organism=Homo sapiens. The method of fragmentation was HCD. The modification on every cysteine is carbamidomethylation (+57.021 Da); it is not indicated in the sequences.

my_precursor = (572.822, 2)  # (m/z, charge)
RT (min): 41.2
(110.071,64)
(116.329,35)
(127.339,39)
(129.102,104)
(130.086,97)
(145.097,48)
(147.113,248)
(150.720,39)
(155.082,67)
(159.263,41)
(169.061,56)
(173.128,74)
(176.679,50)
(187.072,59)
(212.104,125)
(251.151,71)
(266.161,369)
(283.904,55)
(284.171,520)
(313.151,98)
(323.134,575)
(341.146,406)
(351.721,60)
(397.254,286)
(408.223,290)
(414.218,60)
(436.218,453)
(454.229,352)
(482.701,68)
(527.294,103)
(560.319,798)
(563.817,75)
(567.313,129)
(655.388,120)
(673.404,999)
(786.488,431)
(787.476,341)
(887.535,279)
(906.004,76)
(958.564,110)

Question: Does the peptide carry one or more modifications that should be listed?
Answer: Modifications to report: none.

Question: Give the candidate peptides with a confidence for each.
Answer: EGATLLYIHK 0.99

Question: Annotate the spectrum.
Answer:
y1 147.11
y2 284.17
y3 397.25
y4 560.32
y5 673.40
y6 786.49
y7 887.54
y8 958.56
b2 187.07
y1-H2O 129.10
y1-NH3 130.09
y2-H2O 266.16
b2-H2O 169.06
b4-H2O 341.15
b5-H2O 454.23
b6-H2O 567.31
parent-H2O++ 563.82
internal IH 251.15
internal LYIH 527.29
imm H 110.07

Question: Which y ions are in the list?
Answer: y1, y2, y3, y4, y5, y6, y7 and y8.